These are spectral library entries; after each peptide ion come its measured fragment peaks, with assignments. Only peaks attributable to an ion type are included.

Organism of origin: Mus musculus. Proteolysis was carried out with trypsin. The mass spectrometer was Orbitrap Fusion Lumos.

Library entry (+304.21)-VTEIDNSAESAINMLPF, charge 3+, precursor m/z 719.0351
120.080 22 imm F
263.138 100 y2
305.214 17 intact tag
359.174 8 internal-INM
404.282 23 b1
505.330 14 b2
634.372 55 b3
747.455 45 b4
862.482 46 b5
976.524 23 b6
1045.546 64 b7-H2O
1063.555 48 b7
1116.582 27 b8-H2O
1134.592 14 b8
1246.615 10 b9-NH3
1263.634 10 b9
1332.649 7 b10-H2O
1403.699 6 b11-H2O
P(correct): 0.99

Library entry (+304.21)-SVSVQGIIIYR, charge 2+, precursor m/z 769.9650
136.075 92 imm Y
158.092 21 y1-NH3
175.118 100 y1
305.214 83 intact tag
321.155 15 y2-NH3
338.181 14 y2
364.251 15 a1
392.245 23 b1
578.345 19 b3
677.416 21 b4
734.454 18 y6
862.497 45 b6
975.575 28 b7
1048.609 12 y9
1147.681 19 y10
P(correct): 0.99

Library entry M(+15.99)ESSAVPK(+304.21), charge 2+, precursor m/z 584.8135
213.086 8 b2-CH4SO
228.097 8 internal-SSA-H2O
246.108 3 internal-SSA
249.090 17 a2
259.074 13 b2-H2O
277.084 34 b2
300.118 7 b3-CH4SO
305.214 14 intact tag
346.106 4 b3-H2O
364.117 12 b3
433.138 6 b4-H2O
451.319 23 y1
504.175 4 b5-H2O
548.372 100 y2
647.440 5 y3
P(correct): 0.99

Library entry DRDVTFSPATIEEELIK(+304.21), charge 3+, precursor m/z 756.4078
120.080 14 imm F
169.096 6 internal-PA
187.143 4 internal-TI-CO
197.128 3 internal-TI-H2O
215.138 7 internal-TI
231.097 4 internal-EE-CO
241.081 12 internal-EE-H2O
243.133 8 internal-IE
252.134 21 internal-PAT-H2O
259.091 13 internal-EE
270.144 8 internal-PAT
305.213 11 intact tag
387.161 4 b3
388.134 4 internal-EEE
451.319 100 y1
486.229 4 b4
564.403 59 y2
587.277 6 b5
677.486 14 y3
706.350 8 a6
734.345 15 b6
793.381 10 a7
803.365 18 b7-H2O
806.529 8 y4
821.377 45 b7
935.569 3 y5
961.471 10 a9
989.466 18 b9
1062.518 10 a10
1072.502 47 b10-H2O
1090.513 32 b10
1175.601 18 a11
1185.588 5 b11-H2O
1203.597 8 b11
1304.643 5 a12
1332.639 9 b12
1461.679 5 b13
1562.727 6 a14
1590.722 7 b14
P(correct): 0.99

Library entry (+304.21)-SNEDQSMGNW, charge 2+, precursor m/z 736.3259
159.091 73 imm W
187.086 8 y1-H2O
205.096 31 y1
302.111 23 y2-NH3
305.213 60 intact tag
319.138 8 y2
359.134 12 y3-NH3
364.250 7 a1
392.245 33 b1
488.277 8 b2-H2O
506.288 38 b2
607.335 12 a3
635.330 52 b3
732.349 8 b4-H2O
733.331 7 b4-NH3
750.357 100 b4
850.419 18 a5
878.415 35 b5
937.451 14 a6
947.436 33 b6-H2O
965.447 31 b6
1096.483 7 b7
P(correct): 0.99